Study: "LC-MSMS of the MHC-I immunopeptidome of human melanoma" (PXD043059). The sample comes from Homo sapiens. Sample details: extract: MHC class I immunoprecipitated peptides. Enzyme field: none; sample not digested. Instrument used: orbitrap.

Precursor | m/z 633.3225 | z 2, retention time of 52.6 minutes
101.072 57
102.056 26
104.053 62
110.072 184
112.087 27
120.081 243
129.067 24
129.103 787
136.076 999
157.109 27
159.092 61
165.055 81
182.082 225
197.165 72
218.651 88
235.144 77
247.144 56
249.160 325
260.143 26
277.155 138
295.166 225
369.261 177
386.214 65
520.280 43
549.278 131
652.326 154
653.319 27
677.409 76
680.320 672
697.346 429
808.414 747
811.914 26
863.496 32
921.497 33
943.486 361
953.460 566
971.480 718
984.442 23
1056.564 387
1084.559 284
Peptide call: RTQYMKYLY - confident, 99%
Modifications: none
Calculated monoisotopic mass: 1264.6274 Da
Bond coverage: 6 of 8
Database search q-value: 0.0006
Fragment annotation: Q immonium at 101.07 | M immonium at 104.05 | R-NH3 immonium at 112.09 | Y immonium at 136.08 | y1 at 182.08 | int(MK) at 260.14 | y2-H2O at 277.16 | y2 at 295.17 | b3 at 386.21 | b4 at 549.28 | a5 at 652.33 | b5 at 680.32 | b6 at 808.41 | a7 at 943.49 | b7-H2O at 953.46 | b7 at 971.48 | a8 at 1056.56 | b8 at 1084.56